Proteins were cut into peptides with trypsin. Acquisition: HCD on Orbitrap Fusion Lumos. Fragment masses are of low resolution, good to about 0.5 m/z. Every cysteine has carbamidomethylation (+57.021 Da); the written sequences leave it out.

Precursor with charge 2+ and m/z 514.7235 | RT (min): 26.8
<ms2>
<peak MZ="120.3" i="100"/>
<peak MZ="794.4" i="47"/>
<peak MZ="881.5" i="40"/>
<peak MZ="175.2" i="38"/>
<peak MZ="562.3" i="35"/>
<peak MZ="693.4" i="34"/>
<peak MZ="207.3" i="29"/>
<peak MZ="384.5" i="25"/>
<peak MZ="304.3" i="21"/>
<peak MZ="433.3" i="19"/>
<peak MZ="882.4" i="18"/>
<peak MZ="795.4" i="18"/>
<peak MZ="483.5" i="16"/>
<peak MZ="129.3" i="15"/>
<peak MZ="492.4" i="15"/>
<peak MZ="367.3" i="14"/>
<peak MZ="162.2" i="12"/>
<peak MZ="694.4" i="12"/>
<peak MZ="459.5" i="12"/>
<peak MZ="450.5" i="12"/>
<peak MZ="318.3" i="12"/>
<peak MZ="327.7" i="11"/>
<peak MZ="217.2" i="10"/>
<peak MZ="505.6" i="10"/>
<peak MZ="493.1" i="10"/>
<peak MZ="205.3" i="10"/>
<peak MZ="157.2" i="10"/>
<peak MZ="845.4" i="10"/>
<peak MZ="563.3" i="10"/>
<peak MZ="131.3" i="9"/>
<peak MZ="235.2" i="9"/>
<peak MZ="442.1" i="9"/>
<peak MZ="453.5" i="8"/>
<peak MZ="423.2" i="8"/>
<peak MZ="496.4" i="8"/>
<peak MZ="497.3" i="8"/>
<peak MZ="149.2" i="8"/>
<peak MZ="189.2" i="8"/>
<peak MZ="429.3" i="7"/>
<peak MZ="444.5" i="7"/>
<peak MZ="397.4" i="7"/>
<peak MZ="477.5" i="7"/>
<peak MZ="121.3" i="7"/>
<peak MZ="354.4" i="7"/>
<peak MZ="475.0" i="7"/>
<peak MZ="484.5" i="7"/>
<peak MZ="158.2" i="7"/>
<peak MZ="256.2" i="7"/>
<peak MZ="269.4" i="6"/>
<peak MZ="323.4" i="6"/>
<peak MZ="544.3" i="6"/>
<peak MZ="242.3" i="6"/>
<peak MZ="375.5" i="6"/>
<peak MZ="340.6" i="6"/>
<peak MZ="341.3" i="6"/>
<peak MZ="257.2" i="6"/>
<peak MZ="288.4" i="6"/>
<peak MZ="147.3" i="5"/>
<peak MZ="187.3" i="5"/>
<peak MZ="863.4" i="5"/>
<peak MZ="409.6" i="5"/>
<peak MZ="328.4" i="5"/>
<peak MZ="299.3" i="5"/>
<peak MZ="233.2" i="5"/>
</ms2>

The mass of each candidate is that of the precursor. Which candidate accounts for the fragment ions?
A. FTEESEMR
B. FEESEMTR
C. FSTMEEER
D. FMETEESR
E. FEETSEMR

Selected: C, FSTMEEER. The b and y ion matches total 2 for A, 3 for B, 9 for C, 3 for D and 2 for E.

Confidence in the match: confident
Ion assignments: 794.4: y6 | 881.5: y7 | 175.2: y1 | 562.3: y4 | 693.4: y5 | 207.3: a2 | 304.3: y2 | 433.3: y3 | 882.4: y7 iso1 | 795.4: y6 iso1 | 694.4: y5 iso1 | 318.3: b3-H2O | 217.2: b2-H2O | 157.2: y1-H2O | 563.3: y4 iso1 | 235.2: b2 | 544.3: y4-H2O | 863.4: y7-H2O